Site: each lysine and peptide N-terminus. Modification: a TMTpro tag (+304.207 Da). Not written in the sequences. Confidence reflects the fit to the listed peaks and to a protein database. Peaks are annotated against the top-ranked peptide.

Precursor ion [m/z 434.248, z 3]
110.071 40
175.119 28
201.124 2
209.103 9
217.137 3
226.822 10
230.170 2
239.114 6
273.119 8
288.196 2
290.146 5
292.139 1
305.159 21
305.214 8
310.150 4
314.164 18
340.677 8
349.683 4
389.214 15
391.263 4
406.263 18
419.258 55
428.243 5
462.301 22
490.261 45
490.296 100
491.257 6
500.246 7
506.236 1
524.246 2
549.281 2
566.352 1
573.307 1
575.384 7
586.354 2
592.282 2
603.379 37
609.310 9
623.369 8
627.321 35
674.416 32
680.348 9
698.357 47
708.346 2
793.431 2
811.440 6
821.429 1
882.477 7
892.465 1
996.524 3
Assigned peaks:
175.12  y1
290.15  y2
389.21  y3
490.26  y4
627.32  y5
314.16  y5²⁺
698.36  y6
349.68  y6²⁺
811.44  y7
882.48  y8
419.26  b1
490.30  b2
603.38  b3
674.42  b4
273.12  y2-NH3
609.31  y5-H2O
305.16  y5-H2O²⁺
680.35  y6-H2O
340.68  y6-H2O²⁺
793.43  y7-H2O
586.35  b3-NH3
391.26  a1
462.30  a2
575.38  a3
428.24  prec-H2O³⁺
201.12  internal-TV
209.10  internal-AH
239.11  internal-HT
292.14  internal-AHT-H2O
310.15  internal-AHT
110.07  imm. H
305.21  whole tag
Putative IDs:
1. NAIAHTVDR, 99%
Chemical formula: C49[13C]7H94N16[15N]2O17 | Calculated monoisotopic mass: 1299.7220 Da | Explained intensity: 89% | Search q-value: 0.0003 | Precursor neutral mass: 1299.722 Da | Order not fixed by the main ion series: none

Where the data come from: The enzyme used for digestion was trypsin. Note that the instrument was Orbitrap Fusion Lumos.